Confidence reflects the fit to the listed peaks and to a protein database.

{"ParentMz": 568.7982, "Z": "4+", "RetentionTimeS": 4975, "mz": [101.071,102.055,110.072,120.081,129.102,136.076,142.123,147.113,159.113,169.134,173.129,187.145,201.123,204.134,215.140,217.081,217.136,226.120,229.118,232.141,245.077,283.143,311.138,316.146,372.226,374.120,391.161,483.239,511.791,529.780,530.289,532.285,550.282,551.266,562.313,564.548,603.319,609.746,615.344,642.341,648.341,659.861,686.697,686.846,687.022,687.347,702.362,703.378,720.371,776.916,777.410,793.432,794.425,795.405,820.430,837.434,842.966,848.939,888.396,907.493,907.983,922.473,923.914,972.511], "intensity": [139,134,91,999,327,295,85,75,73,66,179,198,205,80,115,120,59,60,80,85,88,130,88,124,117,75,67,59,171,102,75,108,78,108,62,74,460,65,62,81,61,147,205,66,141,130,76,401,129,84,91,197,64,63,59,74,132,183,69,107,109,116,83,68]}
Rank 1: LSDLFGSFSIFSQREEPKGK
Chance of being right: 0.99
Other possibilities: none
Modified residues: none; Calculated monoisotopic mass: 2271.1535 Da; Measured neutral mass: 2271.164 Da; Order taken from the database: D3-L4, S12-K18
Assigned peaks:
101.071	imm. Q
102.055	imm. E
120.081	imm. F
129.102	y1-H2O
147.113	y1
173.129	a2
201.123	b2
204.134	y2
229.118	internal DL
529.780	y9++
564.548	prec-NH3++++
603.319	y10++
659.861	y11++
703.378	y12++
720.371	y19+++
776.916	y13++
820.430	y14++
848.939	y15++
922.473	y16++

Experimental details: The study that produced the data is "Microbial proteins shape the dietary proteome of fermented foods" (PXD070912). Cleavage enzyme: trypsin. How were the spectra acquired? On Orbitrap Exploris 480, using HCD.